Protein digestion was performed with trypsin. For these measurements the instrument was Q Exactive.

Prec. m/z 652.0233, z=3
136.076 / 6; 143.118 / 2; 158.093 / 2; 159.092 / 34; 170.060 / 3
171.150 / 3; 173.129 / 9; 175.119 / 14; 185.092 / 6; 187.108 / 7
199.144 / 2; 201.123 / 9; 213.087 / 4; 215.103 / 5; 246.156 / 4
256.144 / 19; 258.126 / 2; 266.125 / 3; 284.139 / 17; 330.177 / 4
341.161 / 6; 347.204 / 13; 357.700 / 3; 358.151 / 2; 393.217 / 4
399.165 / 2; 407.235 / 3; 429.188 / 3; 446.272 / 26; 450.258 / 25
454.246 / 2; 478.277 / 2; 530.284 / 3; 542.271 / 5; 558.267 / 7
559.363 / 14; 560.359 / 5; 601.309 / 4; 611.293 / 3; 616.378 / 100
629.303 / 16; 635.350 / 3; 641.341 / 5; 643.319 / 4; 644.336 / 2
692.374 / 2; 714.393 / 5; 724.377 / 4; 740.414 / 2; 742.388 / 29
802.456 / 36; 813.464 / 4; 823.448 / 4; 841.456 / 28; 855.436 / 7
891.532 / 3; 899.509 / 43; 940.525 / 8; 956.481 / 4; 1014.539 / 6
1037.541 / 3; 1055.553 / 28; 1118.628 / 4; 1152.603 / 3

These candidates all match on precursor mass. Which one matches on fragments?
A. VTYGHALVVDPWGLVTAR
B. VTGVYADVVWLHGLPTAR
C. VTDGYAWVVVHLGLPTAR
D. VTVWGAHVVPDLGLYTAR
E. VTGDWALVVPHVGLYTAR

A, namely VTYGHALVVDPWGLVTAR.

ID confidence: firm, 99%
Assignments:
- 136.076: immonium Y
- 158.093: y1-NH3
- 159.092: immonium W
- 171.150: internal VV-CO
- 173.129: a2
- 175.119: y1
- 185.092: internal DP-CO
- 187.108: internal VD-CO
- 199.144: internal VV
- 201.123: b2
- 213.087: internal DP
- 215.103: internal VD
- 246.156: y2
- 256.144: internal PW-CO
- 266.125: internal GHA
- 284.139: internal PW
- 330.177: y3-NH3
- 341.161: internal PWG
- 347.204: y3
- 358.151: internal YGH
- 393.217: y7-NH3++
- 399.165: internal DPW
- 429.188: internal YGHA
- 446.272: y4
- 450.258: y8++
- 454.246: internal PWGL
- 558.267: b5
- 601.309: a6
- 611.293: b6-H2O
- 616.378: y6
- 629.303: b6
- 714.393: a7
- 724.377: b7-H2O
- 742.388: b7
- 802.456: y7
- 813.464: a8
- 823.448: b8-H2O
- 841.456: b8
- 899.509: y8
- 940.525: b9
- 1014.539: y9
- 1037.541: b10-H2O
- 1055.553: b10
- 1152.603: b11